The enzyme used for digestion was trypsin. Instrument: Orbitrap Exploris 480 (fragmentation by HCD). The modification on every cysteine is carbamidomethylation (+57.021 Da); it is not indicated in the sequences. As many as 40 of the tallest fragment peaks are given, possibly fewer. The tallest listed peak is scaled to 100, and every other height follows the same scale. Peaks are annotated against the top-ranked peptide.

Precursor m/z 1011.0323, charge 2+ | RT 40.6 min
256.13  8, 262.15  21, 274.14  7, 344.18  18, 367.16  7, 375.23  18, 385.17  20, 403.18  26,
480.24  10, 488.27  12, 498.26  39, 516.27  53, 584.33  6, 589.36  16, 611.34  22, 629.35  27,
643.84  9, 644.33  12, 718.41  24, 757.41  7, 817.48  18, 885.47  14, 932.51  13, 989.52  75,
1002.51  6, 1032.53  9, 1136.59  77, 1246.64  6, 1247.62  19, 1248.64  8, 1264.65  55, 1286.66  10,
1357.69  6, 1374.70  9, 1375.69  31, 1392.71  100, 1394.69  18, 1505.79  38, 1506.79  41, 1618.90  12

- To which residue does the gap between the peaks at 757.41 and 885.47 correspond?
  The step is 128.06; glutamine (Q) has residue mass 128.06 and matches it.

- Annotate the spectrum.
  256.13 → b(3)-H2O
262.15 → y(2)
274.14 → b(3)
344.18 → int TEL
375.23 → y(3)
385.17 → b(4)-H2O
403.18 → b(4)
488.27 → a(5)
498.26 → b(5)-H2O
516.27 → b(5)
589.36 → y(5)
611.34 → b(6)-H2O
629.35 → b(6)
718.41 → y(6)
757.41 → b(7)
817.48 → y(7)
885.47 → b(8)
932.51 → y(8)
989.52 → y(9)
1002.51 → p-NH3 2+
1032.53 → b(9)
1136.59 → y(10)
1246.64 → y(11)-H2O
1247.62 → y(11)-NH3
1264.65 → y(11)
1374.70 → y(12)-H2O
1375.69 → y(12)-NH3
1392.71 → y(12)
1505.79 → y(13)
1506.79 → y(13) iso1

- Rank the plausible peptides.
  TATELIQQFGDVETLLSR
Confidence: 99%

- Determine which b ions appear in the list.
  b3, b4, b5, b6, b7, b8 and b9.